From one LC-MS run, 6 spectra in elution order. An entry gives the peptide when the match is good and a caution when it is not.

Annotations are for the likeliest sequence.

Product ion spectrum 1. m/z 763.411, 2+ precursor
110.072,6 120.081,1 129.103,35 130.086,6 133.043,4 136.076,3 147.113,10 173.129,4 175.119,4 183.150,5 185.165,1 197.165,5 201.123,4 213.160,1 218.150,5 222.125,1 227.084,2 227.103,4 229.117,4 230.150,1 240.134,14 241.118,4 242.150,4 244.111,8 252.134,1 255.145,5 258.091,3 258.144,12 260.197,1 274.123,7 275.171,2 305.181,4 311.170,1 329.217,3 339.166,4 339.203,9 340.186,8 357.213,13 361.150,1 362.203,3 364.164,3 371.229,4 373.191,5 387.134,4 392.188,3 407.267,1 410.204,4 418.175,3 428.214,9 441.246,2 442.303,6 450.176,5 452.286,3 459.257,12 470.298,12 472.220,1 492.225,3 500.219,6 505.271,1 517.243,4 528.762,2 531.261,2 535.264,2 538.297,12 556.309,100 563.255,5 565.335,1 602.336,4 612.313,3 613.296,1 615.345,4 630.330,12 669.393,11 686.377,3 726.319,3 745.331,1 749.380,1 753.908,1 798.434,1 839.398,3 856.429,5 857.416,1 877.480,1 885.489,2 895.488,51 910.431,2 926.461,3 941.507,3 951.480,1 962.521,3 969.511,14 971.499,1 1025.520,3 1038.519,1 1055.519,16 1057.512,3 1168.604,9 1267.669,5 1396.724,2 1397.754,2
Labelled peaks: 129.103 -> y1-18 | 130.086 -> y1-17 | 133.043 -> immonium C(cam) | 147.113 -> y1 | 185.165 -> internal-VL-28 | 201.123 -> y2-17 | 213.160 -> internal-VL | 218.150 -> y2 | 227.103 -> internal-PE | 229.117 -> internal-EV | 230.150 -> a2 | 240.134 -> b2-18 | 241.118 -> b2-17 | 252.134 -> internal-PPG | 258.091 -> internal-C(+57.02)P | 258.144 -> b2 | 274.123 -> internal-LC(+57.02) | 305.181 -> y3 | 329.217 -> a3 | 339.166 -> internal-PPGS | 339.203 -> b3-18 | 340.186 -> b3-17 | 357.213 -> b3 | 362.203 -> y4 | 373.191 -> internal-VLC(+57.02) | 387.134 -> internal-C(+57.02)PE | 410.204 -> internal-PPGSA | 441.246 -> y5-18 | 442.303 -> a4 | 452.286 -> b4-18 | 459.257 -> y5 | 470.298 -> b4 | 500.219 -> internal-LC(+57.02)PE | 538.297 -> y6-18 | 556.309 -> y6 | 602.336 -> a5 | 612.313 -> b5-18 | 613.296 -> b5-17 | 630.330 -> b5 | 669.393 -> y7 | 753.908 -> parent-18^2+ | 798.434 -> y8 | 839.398 -> b7-17 | 856.429 -> b7 | 877.480 -> y9-18 | 895.488 -> y9 | 941.507 -> a8 | 969.511 -> b8 | 1055.519 -> y10 | 1168.604 -> y11 | 1267.669 -> y12 | 1396.724 -> y13
Likeliest peptide: KEVLC(+57.02)PELPPGSAK picked at isotope +1, probability 0.99
Chemical formula: C67H113N17O21S
Intensity explained: 77%
Bonds covered: 13 of 13

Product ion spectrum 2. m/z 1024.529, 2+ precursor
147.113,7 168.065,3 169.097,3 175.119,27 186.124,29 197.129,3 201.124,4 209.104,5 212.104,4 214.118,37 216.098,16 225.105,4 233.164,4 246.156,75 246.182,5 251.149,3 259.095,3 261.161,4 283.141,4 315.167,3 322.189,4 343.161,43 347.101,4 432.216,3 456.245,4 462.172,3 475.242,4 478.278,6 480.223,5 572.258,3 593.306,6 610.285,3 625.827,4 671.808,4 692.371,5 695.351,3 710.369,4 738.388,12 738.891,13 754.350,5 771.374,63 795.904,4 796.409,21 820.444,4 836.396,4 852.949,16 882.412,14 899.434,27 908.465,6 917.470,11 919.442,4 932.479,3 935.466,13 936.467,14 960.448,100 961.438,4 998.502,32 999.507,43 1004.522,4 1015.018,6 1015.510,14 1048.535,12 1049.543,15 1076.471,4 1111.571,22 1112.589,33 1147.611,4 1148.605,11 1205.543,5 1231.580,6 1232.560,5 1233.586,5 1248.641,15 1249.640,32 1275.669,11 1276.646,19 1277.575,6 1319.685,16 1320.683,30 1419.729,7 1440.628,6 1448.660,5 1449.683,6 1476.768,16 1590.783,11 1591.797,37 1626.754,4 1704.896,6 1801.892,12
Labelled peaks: 175.119 -> y1 | 186.124 -> a2 | 209.104 -> internal-AH | 212.104 -> internal-PN | 214.118 -> b2 | 246.156 -> y2 | 251.149 -> internal-HL | 315.167 -> a3 | 322.189 -> internal-AHL | 343.161 -> b3 | 432.216 -> y4 | 456.245 -> b4 | 478.278 -> internal-HLVQ | 610.285 -> b6-18 | 738.388 -> y14^2+ | 738.891 -> y14^2+ isotope | 754.350 -> y7-17 | 771.374 -> y7 | 795.904 -> y15^2+ | 796.409 -> y15^2+ isotope | 882.412 -> y8-17 | 899.434 -> y8 | 935.466 -> b9 | 936.467 -> b18^2+ | 998.502 -> y9 | 999.507 -> y9 isotope | 1015.018 -> parent-17^2+ | 1048.535 -> b10 | 1049.543 -> b10 isotope | 1147.611 -> b11 | 1148.605 -> b11 isotope | 1248.641 -> y11 | 1249.640 -> y11 isotope | 1275.669 -> b12 | 1319.685 -> y12 | 1320.683 -> y12 isotope
Likeliest peptide: NVELN(+0.98)GVAHLVQPNQADAR picked at isotope +2, probability 0.90
Chemical formula: C86H140N28O30
Intensity explained: 58%
Bonds covered: 13 of 18

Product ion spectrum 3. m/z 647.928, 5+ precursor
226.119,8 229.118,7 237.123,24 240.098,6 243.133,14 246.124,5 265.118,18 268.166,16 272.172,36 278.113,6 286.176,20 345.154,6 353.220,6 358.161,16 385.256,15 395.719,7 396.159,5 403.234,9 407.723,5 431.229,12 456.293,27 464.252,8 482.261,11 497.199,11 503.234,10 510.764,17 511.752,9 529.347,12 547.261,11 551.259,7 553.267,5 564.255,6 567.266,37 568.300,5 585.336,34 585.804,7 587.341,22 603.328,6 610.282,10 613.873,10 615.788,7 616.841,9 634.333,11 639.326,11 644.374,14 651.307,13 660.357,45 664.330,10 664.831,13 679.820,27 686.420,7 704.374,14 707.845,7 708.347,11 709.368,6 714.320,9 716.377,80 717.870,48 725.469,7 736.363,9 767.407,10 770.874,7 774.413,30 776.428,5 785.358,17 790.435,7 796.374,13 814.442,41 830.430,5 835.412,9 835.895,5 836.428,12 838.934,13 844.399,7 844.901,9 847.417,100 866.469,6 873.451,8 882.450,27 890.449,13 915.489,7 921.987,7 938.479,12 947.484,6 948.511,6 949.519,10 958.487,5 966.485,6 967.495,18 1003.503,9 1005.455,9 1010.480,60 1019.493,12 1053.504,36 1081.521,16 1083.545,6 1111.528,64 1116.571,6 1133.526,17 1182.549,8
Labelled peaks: 226.119 -> b6^3+ | 358.161 -> internal-ELD | 395.719 -> y6^2+ | 503.234 -> b9^2+ | 510.764 -> y8^2+ | 567.266 -> b10^2+ | 615.788 -> b11^2+ | 616.841 -> y10^2+ | 634.333 -> y5 | 651.307 -> b12^2+ | 660.357 -> y11^2+ | 679.820 -> b13^2+ | 717.870 -> y12^2+ | 736.363 -> b14^2+ | 770.874 -> b15-18^2+ | 774.413 -> y13^2+ | 790.435 -> y6 | 838.934 -> y14^2+ | 844.399 -> b16^2+ | 844.901 -> b16^2+ isotope | 873.451 -> y15-18^2+ | 882.450 -> y15^2+ | 967.495 -> y17^2+ | 1003.503 -> y8-17 | 1005.455 -> b9 | 1116.571 -> y9-17 | 1133.526 -> b10
Likeliest peptide: KPSEPHDVDQPAGLSELDSVLTERPQFSR picked at isotope +1, probability 0.99
Chemical formula: C139H220N40O49
Intensity explained: 28%
Bonds covered: 15 of 28

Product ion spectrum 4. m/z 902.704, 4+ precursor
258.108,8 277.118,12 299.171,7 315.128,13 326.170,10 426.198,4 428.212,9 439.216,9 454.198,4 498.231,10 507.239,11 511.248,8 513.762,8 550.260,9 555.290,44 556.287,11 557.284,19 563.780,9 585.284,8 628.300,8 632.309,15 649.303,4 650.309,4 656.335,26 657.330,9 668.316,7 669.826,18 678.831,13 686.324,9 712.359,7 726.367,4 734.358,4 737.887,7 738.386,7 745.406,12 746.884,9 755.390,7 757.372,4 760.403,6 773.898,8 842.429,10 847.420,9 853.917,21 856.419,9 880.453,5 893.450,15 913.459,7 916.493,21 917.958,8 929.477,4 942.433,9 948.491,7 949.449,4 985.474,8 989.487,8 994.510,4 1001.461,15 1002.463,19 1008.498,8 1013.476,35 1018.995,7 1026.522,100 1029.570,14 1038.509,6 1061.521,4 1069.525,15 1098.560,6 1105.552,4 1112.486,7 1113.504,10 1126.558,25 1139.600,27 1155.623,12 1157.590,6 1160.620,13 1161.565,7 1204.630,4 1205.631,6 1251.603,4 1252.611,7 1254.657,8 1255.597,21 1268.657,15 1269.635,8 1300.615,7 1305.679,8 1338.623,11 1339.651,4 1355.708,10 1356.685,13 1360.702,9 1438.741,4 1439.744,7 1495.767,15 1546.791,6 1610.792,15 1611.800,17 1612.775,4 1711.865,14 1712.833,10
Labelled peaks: 258.108 -> internal-GEA | 315.128 -> internal-GGEA | 428.212 -> b8^2+ | 498.231 -> b10-18^2+ | 507.239 -> b10^2+ | 513.762 -> y10^2+ | 555.290 -> y5 | 557.284 -> b5 | 563.780 -> b11^2+ | 628.300 -> b12^2+ | 656.335 -> y6 | 669.826 -> b13-18^2+ | 678.831 -> b13^2+ | 726.367 -> b14-18^2+ | 738.386 -> y7-17 | 755.390 -> y7 | 842.429 -> y8 | 847.420 -> y17-18^2+ | 856.419 -> y17^2+ | 929.477 -> y9 | 942.433 -> b9 | 948.491 -> y19^2+ | 985.474 -> y30^3+ | 1008.498 -> y10-18 | 1013.476 -> b10 | 1026.522 -> y10 | 1061.521 -> y22-17^2+ | 1098.560 -> a11 | 1126.558 -> b11 | 1139.600 -> y11 | 1161.565 -> b24-18^2+ | 1251.603 -> y12-17 | 1255.597 -> b12 | 1268.657 -> y12 | 1338.623 -> b13-18 | 1438.741 -> y14 | 1495.767 -> y15 | 1610.792 -> y16 | 1611.800 -> y16 isotope | 1711.865 -> y17 | 1712.833 -> b17
Likeliest peptide: ANQSRPNSSALETLGGEALTN(+0.98)GGLELPSSVTPSHSK, probability 0.98
Chemical formula: C150H247N45O58
Intensity explained: 54%
Bonds covered: 21 of 35

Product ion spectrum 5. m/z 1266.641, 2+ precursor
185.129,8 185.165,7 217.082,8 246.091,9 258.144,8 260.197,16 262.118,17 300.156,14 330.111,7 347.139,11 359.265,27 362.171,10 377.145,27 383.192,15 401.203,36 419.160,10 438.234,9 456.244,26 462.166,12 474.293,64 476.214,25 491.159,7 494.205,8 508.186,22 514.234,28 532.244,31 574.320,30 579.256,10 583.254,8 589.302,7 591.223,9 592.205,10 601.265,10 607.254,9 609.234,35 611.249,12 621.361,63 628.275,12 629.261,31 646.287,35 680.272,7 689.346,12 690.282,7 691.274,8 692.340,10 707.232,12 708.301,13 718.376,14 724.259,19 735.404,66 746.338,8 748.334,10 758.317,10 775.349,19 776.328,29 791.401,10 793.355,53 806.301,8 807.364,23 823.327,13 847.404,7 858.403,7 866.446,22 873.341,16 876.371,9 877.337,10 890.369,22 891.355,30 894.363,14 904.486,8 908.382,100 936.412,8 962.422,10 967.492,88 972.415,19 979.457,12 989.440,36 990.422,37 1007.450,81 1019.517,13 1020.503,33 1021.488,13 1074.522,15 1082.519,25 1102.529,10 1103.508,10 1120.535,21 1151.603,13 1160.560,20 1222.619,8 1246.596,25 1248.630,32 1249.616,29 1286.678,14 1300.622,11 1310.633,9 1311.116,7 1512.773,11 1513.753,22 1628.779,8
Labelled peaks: 185.165 -> a2 | 258.144 -> y2-17 | 574.320 -> y5 | 689.346 -> y6 | 791.401 -> b7 | 904.486 -> b8 | 1019.517 -> b9 | 1020.503 -> y9 | 1160.560 -> y21^2+ | 1246.596 -> y11 | 1286.678 -> b12 | 1512.773 -> b14 | 1513.753 -> y14 | 1628.779 -> y15
Likeliest peptide: VIPSQEHLDGPLPEPFSN(+0.98)GEIQK, probability 0.40; or something else, probability 0.60

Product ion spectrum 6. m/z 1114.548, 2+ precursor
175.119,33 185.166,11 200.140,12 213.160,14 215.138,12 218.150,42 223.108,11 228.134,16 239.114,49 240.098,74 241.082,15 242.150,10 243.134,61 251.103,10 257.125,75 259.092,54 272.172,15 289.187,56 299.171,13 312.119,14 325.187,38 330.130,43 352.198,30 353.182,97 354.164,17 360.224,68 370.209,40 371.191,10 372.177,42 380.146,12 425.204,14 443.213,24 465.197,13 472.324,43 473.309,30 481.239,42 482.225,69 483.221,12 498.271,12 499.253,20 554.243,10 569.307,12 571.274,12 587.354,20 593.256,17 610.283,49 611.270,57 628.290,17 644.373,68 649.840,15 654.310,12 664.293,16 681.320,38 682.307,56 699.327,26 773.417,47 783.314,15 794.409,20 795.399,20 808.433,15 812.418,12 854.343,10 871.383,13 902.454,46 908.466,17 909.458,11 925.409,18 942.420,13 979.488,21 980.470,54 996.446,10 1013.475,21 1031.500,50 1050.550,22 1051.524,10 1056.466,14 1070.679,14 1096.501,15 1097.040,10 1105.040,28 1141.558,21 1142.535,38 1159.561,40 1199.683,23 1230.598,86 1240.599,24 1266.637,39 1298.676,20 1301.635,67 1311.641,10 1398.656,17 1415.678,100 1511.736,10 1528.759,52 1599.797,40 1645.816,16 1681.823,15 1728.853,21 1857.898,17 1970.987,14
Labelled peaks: 200.140 -> y2-18 | 215.138 -> internal-LE-28 | 218.150 -> y2 | 228.134 -> internal-LN | 239.114 -> b2-18 | 240.098 -> b2-17 | 241.082 -> internal-EE-18 | 242.150 -> internal-QL | 243.134 -> internal-LE | 257.125 -> b2 | 259.092 -> internal-EE | 289.187 -> y3 | 299.171 -> internal-ALN | 312.119 -> internal-EEA-18 | 330.130 -> internal-EEA | 352.198 -> b3-18 | 353.182 -> b3-17 | 354.164 -> internal-LEE-18 | 360.224 -> y4 | 370.209 -> b3 | 371.191 -> internal-QLE | 372.177 -> internal-LEE | 443.213 -> internal-LEEA | 473.309 -> y5 | 481.239 -> b4-18 | 482.225 -> b4-17 | 499.253 -> b4 | 571.274 -> y11-18^2+ | 587.354 -> y6 | 610.283 -> b5-18 | 611.270 -> b5-17 | 628.290 -> b5 | 644.373 -> y7 | 681.320 -> b6-18 | 682.307 -> b6-17 | 699.327 -> b6 | 773.417 -> y8 | 794.409 -> b7-18 | 812.418 -> b7 | 902.454 -> y9 | 979.488 -> b9-18 | 980.470 -> b9-17 | 1031.500 -> y10 | 1105.040 -> parent-18^2+ | 1141.558 -> y11-18 | 1142.535 -> y11-17 | 1159.561 -> y11 | 1230.598 -> y12 | 1301.635 -> y13 | 1398.656 -> y14-17 | 1415.678 -> y14 | 1511.736 -> y15-17 | 1528.759 -> y15 | 1599.797 -> y16 | 1728.853 -> y17 | 1857.898 -> y18 | 1970.987 -> y19
Likeliest peptide: QQLEEALNAAQEEEGNLAAAK picked at isotope +1, probability 0.99
Chemical formula: C92H151N27O37
Intensity explained: 75%
Bonds covered: 18 of 20

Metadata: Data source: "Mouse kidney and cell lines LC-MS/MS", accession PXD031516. Sample from Mus musculus. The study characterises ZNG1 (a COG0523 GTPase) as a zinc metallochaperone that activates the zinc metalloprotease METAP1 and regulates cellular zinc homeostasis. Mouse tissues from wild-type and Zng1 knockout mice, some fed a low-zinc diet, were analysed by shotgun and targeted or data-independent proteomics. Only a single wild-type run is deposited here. Experimental condition: genotype: wild type. Proteins were subjected to digestion with trypsin. Peptide fragmentation: HCD.